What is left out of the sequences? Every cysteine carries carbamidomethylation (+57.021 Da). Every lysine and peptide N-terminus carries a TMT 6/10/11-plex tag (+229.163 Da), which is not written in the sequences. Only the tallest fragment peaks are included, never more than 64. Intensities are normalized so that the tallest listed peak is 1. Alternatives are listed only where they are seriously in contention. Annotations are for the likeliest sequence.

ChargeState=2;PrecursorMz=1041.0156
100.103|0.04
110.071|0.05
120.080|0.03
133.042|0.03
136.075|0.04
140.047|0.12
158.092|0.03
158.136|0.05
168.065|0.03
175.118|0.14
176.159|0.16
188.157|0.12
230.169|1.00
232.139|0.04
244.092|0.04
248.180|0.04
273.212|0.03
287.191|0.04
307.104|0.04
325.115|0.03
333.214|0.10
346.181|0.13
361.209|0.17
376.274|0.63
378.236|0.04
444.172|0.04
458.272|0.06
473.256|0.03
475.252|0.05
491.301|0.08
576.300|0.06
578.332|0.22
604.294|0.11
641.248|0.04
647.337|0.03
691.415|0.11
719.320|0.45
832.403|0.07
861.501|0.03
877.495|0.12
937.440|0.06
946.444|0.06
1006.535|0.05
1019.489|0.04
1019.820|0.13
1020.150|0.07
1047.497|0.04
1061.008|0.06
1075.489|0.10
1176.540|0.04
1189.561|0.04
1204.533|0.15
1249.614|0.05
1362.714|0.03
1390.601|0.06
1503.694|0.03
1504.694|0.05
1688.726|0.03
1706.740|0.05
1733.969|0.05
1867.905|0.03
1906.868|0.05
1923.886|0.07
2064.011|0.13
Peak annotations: 376.274 y1, 491.301 y2, 578.332 y3, 691.415 y4, 877.495 y5, 1006.535 y6, 1249.614 y8, 1362.714 y9, 361.209 b1, 475.252 b2, 604.294 b3, 719.320 b4, 832.403 b5, 946.444 b6, 1075.489 b7, 1204.533 b8, 1390.601 b9, 1503.694 b10, 1688.726 b12-NH3, 333.214 a1, 576.300 a3, 1047.497 a7, 1176.540 a8, 244.092 int NE, 230.169 intact tag
Best match: MNEDINEEWISDK
Chance of being right: 99%
Modified residues: only the fixed ones
Mass error: -1.1 ppm
Intensity explained: 63%
Cleavages seen: 12 of 12
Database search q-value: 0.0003
Protein: NADH-ubiquinone oxidoreductase 75 kDa subunit, mitochondrial (NEMVEDRAFT_v1g226219, A7RI03)

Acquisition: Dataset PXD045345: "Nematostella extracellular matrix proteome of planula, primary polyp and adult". The sample derives from Nematostella vectensis. Sample conditions: material: decellularized mesoglea (extracellular matrix). enzyme=trypsin. Instrument | Q Exactive.